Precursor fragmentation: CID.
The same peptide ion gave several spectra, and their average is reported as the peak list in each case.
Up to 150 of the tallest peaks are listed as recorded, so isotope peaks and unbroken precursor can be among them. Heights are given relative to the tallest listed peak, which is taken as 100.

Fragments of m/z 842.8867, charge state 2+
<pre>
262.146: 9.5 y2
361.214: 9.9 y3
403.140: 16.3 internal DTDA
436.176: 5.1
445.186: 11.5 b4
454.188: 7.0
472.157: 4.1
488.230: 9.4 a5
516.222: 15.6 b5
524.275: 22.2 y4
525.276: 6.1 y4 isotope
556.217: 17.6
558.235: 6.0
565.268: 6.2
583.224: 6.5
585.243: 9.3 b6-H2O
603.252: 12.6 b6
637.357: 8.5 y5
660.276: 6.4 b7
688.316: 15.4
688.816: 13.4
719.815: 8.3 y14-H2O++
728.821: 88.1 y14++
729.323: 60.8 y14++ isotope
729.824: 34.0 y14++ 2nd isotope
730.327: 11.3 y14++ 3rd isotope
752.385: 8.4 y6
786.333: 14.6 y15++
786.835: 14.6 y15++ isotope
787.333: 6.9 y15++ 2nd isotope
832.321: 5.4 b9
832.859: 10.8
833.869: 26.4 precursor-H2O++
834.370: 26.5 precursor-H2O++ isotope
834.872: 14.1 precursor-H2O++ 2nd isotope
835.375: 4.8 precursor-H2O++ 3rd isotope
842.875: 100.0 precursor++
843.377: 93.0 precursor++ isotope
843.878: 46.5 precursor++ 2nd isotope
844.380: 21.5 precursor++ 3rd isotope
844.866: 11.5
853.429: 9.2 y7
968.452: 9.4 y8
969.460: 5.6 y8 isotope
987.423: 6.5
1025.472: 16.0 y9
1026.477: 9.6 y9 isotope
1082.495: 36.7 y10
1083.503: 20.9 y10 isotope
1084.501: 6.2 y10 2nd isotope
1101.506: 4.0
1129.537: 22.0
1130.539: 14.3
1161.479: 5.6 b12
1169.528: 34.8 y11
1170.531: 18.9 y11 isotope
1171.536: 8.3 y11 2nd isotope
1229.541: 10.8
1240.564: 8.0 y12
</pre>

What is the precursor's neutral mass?
1683.759 Da, where the mass equals 2 times (m/z − 1.00728).

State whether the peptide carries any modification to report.
No, none.

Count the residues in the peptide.
The peptide is 16 residues long.

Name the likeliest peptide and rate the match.
IDTDASGGDTDIYVSR [99%]

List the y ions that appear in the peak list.
y2, y3, y4, y5, y6, y7, y8, y9, y10, y11, y12, y14 and y15.